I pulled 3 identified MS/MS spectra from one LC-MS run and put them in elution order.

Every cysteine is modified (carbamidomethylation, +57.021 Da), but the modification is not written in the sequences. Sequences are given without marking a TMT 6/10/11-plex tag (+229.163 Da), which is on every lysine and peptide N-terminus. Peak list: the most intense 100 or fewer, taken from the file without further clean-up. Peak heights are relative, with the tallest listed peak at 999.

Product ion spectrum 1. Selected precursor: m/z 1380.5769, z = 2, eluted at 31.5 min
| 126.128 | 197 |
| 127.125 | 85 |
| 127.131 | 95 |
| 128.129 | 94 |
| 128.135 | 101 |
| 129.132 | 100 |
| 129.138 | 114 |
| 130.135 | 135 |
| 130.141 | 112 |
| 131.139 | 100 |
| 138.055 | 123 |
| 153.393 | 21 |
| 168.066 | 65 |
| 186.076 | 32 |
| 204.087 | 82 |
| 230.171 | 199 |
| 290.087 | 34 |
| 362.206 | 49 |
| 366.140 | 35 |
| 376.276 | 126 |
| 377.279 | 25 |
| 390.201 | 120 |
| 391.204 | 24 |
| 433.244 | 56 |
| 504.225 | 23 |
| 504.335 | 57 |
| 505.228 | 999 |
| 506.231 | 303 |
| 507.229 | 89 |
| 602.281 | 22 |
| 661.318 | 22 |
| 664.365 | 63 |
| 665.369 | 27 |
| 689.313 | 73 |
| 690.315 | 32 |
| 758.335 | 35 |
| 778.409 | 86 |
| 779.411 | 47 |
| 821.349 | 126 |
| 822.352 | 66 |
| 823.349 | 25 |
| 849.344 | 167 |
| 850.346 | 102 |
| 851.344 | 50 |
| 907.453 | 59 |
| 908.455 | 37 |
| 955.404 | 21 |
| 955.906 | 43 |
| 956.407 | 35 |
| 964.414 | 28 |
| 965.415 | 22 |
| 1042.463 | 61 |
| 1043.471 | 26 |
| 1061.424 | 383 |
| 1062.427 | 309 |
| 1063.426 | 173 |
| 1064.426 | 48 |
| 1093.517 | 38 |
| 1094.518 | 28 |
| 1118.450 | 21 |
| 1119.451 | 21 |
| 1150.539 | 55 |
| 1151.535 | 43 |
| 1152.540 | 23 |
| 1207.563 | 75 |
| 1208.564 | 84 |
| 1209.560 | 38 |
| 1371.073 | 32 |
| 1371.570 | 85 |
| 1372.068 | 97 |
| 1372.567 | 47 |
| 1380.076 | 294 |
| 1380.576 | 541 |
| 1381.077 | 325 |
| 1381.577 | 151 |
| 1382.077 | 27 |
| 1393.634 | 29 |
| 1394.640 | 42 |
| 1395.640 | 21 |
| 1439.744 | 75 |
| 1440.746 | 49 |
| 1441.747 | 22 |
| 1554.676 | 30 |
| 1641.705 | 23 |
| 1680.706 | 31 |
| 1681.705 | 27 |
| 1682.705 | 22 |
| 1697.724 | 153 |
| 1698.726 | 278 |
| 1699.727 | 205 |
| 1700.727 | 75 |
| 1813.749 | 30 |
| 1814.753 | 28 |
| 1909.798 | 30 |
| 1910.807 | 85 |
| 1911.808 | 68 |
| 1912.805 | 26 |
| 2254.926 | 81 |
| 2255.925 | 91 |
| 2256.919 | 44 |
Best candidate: CDPSCPN[+0.9840]GSCWGGGEENCQK via the M+2 peak
Probability correct: 90%
PTMs: deamidation on N7; Protein match: Epidermal growth factor receptor (Egfr, Q01279)
Ion assignments:
* 126.13 = reporter
* 127.13 = reporter
* 127.13 = reporter
* 128.13 = reporter
* 128.14 = reporter
* 129.13 = reporter
* 129.14 = reporter
* 130.14 = reporter
* 130.14 = reporter
* 131.14 = reporter
* 230.17 = whole tag
* 362.21 = a1
* 376.28 = y1
* 377.28 = y1 M+1
* 390.20 = b1
* 391.20 = b1 M+1
* 504.34 = y2
* 505.23 = b2
* 506.23 = b2 M+1
* 602.28 = b3
* 661.32 = a4
* 664.37 = y3
* 665.37 = y3 M+1
* 689.31 = b4
* 690.32 = b4 M+1
* 778.41 = y4
* 779.41 = y4 M+1
* 821.35 = a5
* 822.35 = a5 M+1
* 823.35 = a5 M+2
* 849.34 = b5
* 850.35 = b5 M+1
* 851.34 = b5 M+2
* 907.45 = y5
* 908.46 = y5 M+1
* 955.40 = y15^2+
* 955.91 = y15^2+ M+1
* 956.41 = y15^2+ M+2
* 1061.42 = b7
* 1062.43 = b7 M+1
* 1063.43 = b7 M+2
* 1064.43 = b7 M+3
* 1093.52 = y7
* 1094.52 = y7 M+1
* 1118.45 = b8
* 1119.45 = b8 M+1
* 1150.54 = y8
* 1151.54 = y8 M+1
* 1152.54 = y8 M+2
* 1207.56 = y9
* 1208.56 = y9 M+1
* 1209.56 = y9 M+2
* 1393.63 = y10
* 1394.64 = y10 M+1
* 1395.64 = y10 M+2
* 1680.71 = y13-17
* 1681.71 = y13-17 M+1
* 1682.71 = y13-17 M+2
* 1697.72 = y13
* 1698.73 = y13 M+1
* 1699.73 = y13 M+2
* 1700.73 = y13 M+3
* 1909.80 = y15
* 1910.81 = y15 M+1
* 1911.81 = y15 M+2
* 1912.81 = y15 M+3

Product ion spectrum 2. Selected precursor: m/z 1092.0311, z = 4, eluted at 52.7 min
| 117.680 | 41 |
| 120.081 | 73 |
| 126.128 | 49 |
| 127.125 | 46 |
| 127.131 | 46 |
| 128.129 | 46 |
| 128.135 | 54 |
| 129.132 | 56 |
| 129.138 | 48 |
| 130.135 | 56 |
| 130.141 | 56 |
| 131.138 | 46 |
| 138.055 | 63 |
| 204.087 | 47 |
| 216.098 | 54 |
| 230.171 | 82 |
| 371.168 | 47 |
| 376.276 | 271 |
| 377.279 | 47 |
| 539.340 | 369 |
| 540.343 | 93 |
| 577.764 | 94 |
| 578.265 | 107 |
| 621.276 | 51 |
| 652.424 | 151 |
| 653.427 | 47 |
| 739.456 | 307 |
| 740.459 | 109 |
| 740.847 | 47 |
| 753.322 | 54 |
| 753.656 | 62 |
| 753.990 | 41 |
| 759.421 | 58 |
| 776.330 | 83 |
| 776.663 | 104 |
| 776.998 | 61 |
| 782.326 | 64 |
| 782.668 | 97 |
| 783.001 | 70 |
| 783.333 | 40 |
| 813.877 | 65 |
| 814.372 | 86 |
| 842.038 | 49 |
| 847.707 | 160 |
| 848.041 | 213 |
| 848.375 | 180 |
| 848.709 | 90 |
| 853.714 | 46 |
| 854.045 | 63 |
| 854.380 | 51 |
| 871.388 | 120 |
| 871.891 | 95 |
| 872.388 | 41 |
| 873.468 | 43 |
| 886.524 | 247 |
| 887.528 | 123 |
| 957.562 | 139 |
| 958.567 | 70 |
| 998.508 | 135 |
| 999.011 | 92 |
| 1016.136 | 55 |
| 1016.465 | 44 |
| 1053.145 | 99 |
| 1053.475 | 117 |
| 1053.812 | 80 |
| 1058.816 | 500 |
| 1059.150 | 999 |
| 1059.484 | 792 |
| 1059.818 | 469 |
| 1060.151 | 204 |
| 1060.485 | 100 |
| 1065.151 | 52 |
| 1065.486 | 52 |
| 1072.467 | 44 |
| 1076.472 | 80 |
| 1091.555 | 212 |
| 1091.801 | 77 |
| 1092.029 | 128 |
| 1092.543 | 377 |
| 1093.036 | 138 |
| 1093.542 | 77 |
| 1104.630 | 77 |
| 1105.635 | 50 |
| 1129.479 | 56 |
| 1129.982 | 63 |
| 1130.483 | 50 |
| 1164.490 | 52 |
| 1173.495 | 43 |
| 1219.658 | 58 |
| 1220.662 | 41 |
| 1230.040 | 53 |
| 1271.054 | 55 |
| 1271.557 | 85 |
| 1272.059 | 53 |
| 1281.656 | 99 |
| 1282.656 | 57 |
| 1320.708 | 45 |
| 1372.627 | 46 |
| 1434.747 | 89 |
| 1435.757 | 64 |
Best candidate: EM[+15.9949]DIVFHEHQDN[+0.9840]GTQDDSLTLASVNTDFAFSLYK via the M+2 peak
Probability correct: 90%
PTMs: oxidation on M2 and deamidation on N12; Protein match: Serine protease inhibitor A3K (Serpina3k, P07759)
Ion assignments:
* 120.08 = F immonium
* 126.13 = reporter
* 127.13 = reporter
* 127.13 = reporter
* 128.13 = reporter
* 128.14 = reporter
* 129.13 = reporter
* 129.14 = reporter
* 130.14 = reporter
* 130.14 = reporter
* 131.14 = reporter
* 216.10 = int(NT)
* 230.17 = whole tag
* 376.28 = y1
* 377.28 = y1 M+1
* 539.34 = y2
* 540.34 = y2 M+1
* 621.28 = b3
* 652.42 = y3
* 653.43 = y3 M+1
* 739.46 = y4
* 740.46 = y4 M+1
* 753.32 = b17^3+
* 753.66 = b17^3+ M+1
* 753.99 = b17^3+ M+2
* 782.33 = b18^3+
* 782.67 = b18^3+ M+1
* 783.00 = b18^3+ M+2
* 783.33 = b18^3+ M+3
* 813.88 = b11^2+
* 814.37 = b11^2+ M+1
* 853.71 = b20^3+
* 854.05 = b20^3+ M+1
* 854.38 = b20^3+ M+2
* 871.39 = b12^2+
* 871.89 = b12^2+ M+1
* 872.39 = b12^2+ M+2
* 886.52 = y5
* 887.53 = y5 M+1
* 957.56 = y6
* 958.57 = y6 M+1
* 1104.63 = y7
* 1105.64 = y7 M+1
* 1129.48 = b17^2+
* 1129.98 = b17^2+ M+1
* 1130.48 = b17^2+ M+2
* 1219.66 = y8
* 1220.66 = y8 M+1
* 1271.05 = b20-18^2+
* 1271.56 = b20-18^2+ M+1
* 1272.06 = b20-18^2+ M+2
* 1320.71 = y9
* 1434.75 = y10
* 1435.76 = y10 M+1

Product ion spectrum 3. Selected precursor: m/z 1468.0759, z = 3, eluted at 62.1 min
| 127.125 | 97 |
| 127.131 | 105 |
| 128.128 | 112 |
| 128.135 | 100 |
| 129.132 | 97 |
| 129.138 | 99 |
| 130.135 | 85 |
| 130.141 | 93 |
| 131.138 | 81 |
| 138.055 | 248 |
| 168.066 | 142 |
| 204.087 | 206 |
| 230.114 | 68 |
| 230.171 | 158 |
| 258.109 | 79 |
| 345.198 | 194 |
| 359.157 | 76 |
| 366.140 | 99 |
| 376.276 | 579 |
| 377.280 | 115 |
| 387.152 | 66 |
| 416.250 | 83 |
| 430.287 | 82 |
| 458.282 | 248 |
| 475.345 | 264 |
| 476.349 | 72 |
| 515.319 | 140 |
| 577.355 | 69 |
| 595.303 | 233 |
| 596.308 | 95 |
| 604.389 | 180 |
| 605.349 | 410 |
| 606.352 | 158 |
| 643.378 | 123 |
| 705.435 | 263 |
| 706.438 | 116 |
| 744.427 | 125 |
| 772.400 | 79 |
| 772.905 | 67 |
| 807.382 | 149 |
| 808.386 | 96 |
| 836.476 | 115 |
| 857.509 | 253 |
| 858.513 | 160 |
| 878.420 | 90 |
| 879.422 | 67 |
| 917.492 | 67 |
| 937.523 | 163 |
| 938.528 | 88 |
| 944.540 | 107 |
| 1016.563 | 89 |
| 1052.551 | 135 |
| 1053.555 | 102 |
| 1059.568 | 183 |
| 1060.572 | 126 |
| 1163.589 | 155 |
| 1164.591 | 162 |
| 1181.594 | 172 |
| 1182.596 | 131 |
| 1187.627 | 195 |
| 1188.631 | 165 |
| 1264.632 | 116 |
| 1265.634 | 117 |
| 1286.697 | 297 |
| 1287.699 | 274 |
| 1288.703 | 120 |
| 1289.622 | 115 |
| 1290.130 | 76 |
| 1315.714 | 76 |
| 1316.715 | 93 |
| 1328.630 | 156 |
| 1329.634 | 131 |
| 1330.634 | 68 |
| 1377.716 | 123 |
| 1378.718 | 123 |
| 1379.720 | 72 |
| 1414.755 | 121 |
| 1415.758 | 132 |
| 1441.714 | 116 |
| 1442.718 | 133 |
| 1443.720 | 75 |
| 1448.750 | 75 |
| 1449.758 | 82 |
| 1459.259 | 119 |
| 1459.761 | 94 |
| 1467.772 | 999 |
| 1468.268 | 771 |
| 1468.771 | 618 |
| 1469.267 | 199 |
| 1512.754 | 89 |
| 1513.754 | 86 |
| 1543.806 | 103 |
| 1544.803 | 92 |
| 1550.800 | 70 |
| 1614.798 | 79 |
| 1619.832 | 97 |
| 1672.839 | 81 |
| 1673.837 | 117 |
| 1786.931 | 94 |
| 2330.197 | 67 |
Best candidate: WVQTLSDQVQEELQSSQVTQELTALM[+15.9949]EDTMTEVK via the M+3 peak
Probability correct: 95%
PTMs: oxidation on M26; Protein match: Apolipoprotein E (Apoe, P08226)
Ion assignments:
* 127.13 = reporter
* 127.13 = reporter
* 128.13 = reporter
* 128.14 = reporter
* 129.13 = reporter
* 129.14 = reporter
* 130.14 = reporter
* 130.14 = reporter
* 131.14 = reporter
* 230.11 = int(QT)
* 230.17 = whole tag
* 258.11 = int(QE)
* 359.16 = int(TQE)
* 376.28 = y1
* 377.28 = y1 M+1
* 387.15 = int(QEE)
* 416.25 = b1
* 475.35 = y2
* 476.35 = y2 M+1
* 515.32 = b2
* 604.39 = y3
* 643.38 = b3
* 705.44 = y4
* 706.44 = y4 M+1
* 744.43 = b4
* 836.48 = y5
* 857.51 = b5
* 858.51 = b5 M+1
* 937.52 = y6
* 938.53 = y6 M+1
* 944.54 = b6
* 1052.55 = y7
* 1053.56 = y7 M+1
* 1059.57 = b7
* 1060.57 = b7 M+1
* 1163.59 = y8-18
* 1164.59 = y8-18 M+1
* 1181.59 = y8
* 1182.60 = y8 M+1
* 1187.63 = b8
* 1188.63 = b8 M+1
* 1264.63 = y9-64
* 1265.63 = y9-64 M+1
* 1286.70 = b9
* 1287.70 = b9 M+1
* 1288.70 = b9 M+2
* 1328.63 = y9
* 1329.63 = y9 M+1
* 1330.63 = y9 M+2
* 1377.72 = y10-64
* 1378.72 = y10-64 M+1
* 1379.72 = y10-64 M+2
* 1414.76 = b10
* 1415.76 = b10 M+1
* 1441.71 = y10
* 1442.72 = y10 M+1
* 1443.72 = y10 M+2
* 1448.75 = y11-64
* 1449.76 = y11-64 M+1
* 1512.75 = y11
* 1513.75 = y11 M+1
* 1543.81 = b11
* 1544.80 = b11 M+1
* 1672.84 = b12
* 1673.84 = b12 M+1

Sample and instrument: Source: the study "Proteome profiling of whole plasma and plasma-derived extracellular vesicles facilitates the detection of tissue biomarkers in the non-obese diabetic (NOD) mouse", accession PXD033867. The sample was obtained from Mus musculus. Sample details: strain: NOD; fraction: HiRIEF fraction 02. The proteins were cleaved with trypsin. The fragmentation method was HCD, and the measurements were made on Q Exactive HF.